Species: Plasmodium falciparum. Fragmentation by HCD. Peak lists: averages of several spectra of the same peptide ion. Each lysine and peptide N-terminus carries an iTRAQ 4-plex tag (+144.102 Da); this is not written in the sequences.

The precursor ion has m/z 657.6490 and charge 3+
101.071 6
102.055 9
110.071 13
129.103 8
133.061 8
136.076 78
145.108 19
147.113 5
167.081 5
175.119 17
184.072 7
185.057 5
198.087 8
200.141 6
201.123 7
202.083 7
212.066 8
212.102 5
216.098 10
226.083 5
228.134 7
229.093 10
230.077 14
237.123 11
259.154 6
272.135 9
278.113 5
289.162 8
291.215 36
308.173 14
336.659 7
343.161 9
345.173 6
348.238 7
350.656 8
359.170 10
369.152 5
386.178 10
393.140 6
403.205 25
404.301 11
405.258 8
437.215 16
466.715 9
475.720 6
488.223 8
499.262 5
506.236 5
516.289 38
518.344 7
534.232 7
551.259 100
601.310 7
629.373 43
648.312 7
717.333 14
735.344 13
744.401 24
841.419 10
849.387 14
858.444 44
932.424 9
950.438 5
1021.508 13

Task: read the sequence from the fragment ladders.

Precursor record: m/z 657.6490 | charge 3+ | neutral mass 1969.925 Da.

y-ion ladder, read starting at the C-terminus, from H2O plus a proton (19.018):
y1 175.119: +156.101 = R
y2 289.162: +114.043 = N
y3 403.205: +114.043 = N
y4 516.289: +113.084 = L/I
y5 629.373: +113.084 = L/I
y6 744.401: +115.028 = D
y7 858.444: +114.043 = N
y8 1021.508: +163.064 = Y
From the last y ion to the whole peptide (MH+): 949.42 = a gap of unknown composition

Beginning at a proton (1.007), read the b ions from the N-terminus:
b1 308.173: +307.166 = Y with the terminal +144.10
b2 437.215: +129.042 = E
b3 551.259: +114.044 = N
b4 648.312: +97.053 = P
b5 735.344: +87.032 = S
b6 849.387: +114.043 = N
b7 950.438: +101.051 = T

The peptide comes out as YENPSNTYNDLLNNR, calculated mass 1969.925 Da. Telling L from I takes more than these masses.

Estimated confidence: 99%
Peak labels: 175.119: y1, 289.162: y2, 403.205: y3, 516.289: y4, 629.373: y5, 744.401: y6, 858.444: y7, 1021.508: y8, 308.173: b1, 437.215: b2, 551.259: b3, 648.312: b4, 735.344: b5, 849.387: b6, 950.438: b7, 272.135: y2-NH3, 386.178: y3-NH3, 499.262: y4-NH3, 841.419: y7-NH3, 534.232: b3-NH3, 717.333: b5-H2O, 932.424: b7-H2O, 184.072: int. SN-H2O, 198.087: int. NT-H2O, 200.141: int. LN-CO, 202.083: int. SN, 212.102: int. NP, 216.098: int. NT, 228.134: int. LN, 229.093: int. NN, 230.077: int. ND, 278.113: int. YN, 343.161: int. NDL, 393.140: int. YND, 102.055: E immonium, 136.076: Y immonium, 145.108: tag ion